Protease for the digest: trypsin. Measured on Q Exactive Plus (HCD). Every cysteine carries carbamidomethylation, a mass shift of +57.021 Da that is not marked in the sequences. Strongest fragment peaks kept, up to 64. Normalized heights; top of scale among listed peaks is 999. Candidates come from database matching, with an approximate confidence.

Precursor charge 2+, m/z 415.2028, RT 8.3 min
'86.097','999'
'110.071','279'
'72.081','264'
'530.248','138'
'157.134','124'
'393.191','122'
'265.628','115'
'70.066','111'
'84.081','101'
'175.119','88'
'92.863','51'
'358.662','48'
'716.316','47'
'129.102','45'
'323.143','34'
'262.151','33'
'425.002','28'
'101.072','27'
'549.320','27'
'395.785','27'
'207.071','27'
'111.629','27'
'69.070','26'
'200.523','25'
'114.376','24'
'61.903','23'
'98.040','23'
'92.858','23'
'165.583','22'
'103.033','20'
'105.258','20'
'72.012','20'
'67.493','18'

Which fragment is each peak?
imm L/I at 86.097 | imm H at 110.071 | a2+ at 157.134 | y1+ at 175.119 | y2+ at 262.151 | y4++ at 265.628 | y5++ at 323.143 | y6++ at 358.662 | y3+ at 393.191 | y4+ at 530.248 | y6+ at 716.316

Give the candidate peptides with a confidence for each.
IADHMSR
Conf.: 99%

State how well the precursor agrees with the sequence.
Taking 415.2029 as the calculated m/z, the error equals -0.2 ppm.

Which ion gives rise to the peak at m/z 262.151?
m/z 262.151 represents y2+, namely the last 2 residues (SR), charge 1+.

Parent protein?
Flagellar motor protein MotA (F7D13_11025, A0ABX6EIL8, Methylocystis rosea), residues 90 to 96 (other genes whose proteins hold it: 1).